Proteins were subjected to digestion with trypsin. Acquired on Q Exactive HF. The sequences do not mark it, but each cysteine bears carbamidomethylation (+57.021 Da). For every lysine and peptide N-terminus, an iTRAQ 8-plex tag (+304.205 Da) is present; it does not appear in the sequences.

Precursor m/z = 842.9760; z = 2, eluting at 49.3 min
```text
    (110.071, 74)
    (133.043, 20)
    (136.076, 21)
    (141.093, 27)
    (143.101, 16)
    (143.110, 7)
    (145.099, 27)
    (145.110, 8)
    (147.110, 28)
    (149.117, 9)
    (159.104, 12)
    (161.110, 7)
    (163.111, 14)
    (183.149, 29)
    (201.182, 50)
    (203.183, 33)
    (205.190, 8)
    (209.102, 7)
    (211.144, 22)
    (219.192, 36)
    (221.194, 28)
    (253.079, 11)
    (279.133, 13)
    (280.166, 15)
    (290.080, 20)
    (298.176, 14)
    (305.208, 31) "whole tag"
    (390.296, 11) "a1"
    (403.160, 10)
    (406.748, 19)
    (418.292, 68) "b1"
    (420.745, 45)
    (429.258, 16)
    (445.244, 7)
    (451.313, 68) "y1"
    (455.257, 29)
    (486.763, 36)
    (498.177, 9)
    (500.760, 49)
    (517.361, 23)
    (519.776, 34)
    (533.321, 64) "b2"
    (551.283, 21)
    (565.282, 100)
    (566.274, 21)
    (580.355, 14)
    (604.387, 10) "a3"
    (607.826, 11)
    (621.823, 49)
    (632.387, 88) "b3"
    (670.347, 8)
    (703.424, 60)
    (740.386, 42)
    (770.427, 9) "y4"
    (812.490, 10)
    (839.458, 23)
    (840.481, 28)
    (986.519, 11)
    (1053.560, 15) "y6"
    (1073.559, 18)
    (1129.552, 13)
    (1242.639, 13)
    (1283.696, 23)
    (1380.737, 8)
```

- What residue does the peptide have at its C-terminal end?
  K (lysine).

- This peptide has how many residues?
  The peptide is 9 residues long.

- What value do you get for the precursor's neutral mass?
  1683.937 Da, from (m/z − 1.00728) × 2.

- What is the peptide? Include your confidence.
  IDVPWGFDK (0.95)

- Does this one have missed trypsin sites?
  There are none.